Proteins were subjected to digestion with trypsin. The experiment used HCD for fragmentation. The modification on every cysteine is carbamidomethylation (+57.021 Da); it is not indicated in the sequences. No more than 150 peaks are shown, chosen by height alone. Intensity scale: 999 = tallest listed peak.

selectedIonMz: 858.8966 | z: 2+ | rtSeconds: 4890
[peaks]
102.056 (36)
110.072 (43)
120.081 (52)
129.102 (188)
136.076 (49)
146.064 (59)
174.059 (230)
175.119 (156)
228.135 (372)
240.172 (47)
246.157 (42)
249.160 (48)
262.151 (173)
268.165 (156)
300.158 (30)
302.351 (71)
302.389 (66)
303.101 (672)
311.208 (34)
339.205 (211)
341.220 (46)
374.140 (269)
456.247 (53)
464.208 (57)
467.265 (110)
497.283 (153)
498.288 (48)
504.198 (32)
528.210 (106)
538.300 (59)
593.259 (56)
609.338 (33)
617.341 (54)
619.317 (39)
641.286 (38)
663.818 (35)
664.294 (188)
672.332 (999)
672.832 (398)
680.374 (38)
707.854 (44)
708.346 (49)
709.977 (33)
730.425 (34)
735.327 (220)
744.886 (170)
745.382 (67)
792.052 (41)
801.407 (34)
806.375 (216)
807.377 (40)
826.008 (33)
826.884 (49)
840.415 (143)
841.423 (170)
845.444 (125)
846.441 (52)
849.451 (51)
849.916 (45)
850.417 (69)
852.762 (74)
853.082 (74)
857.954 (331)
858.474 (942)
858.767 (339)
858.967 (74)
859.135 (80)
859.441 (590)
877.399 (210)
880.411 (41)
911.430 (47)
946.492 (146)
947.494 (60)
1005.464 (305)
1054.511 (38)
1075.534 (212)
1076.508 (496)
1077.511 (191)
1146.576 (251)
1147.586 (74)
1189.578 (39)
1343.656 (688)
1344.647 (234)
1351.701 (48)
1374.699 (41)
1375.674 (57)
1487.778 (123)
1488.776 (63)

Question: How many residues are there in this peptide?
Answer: Residue count: 17.

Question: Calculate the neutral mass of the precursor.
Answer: A neutral mass of 1715.779 Da follows from (m/z − 1.00728) × 2.

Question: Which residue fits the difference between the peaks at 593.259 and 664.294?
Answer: The difference is 71.035, which corresponds to alanine (A), residue mass 71.037.

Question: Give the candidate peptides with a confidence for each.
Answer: (ac)-MEAPGLAQAAAAESDSR
Confidence in the match: 0.99
Could also be: -

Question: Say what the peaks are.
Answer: 175.119 [y1 +R], 262.151 [y2 +S], 464.208 [y4 +SD], 593.259 [y5 +E], 664.294 [y6 +A], 735.327 [y7 +A], 806.375 [y8 +A], 877.399 [y9 +A], 1005.464 [y10 +Q], 1076.508 [y11 +A], 1189.578 [y12 +L], 1343.656 [y14 +PG], 672.332 [y14++], 707.854 [y15++ +A], 174.059 [b1 +(ac)-M], 303.101 [b2 +E], 374.140 [b3 +A], 528.210 [b5 +PG], 641.286 [b6 +L], 911.430 [b9 +AQA], 663.818 [y14-NH3++], 146.064 [a1], 268.165 [PGL internal], 339.205 [APGL internal], 467.265 [PGLAQ internal], 538.300 [PGLAQA internal], 102.056 [imm. E], 672.832 [y14++ M+1], 807.377 [y8 M+1], 1077.511 [y11 M+1]

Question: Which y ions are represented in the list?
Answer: y1, y2, y4, y5, y6, y7, y8, y9, y10, y11, y12, y14 and y15.

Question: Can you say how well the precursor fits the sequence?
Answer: m/z calculated: 858.8965. Resulting error: +0.1 ppm.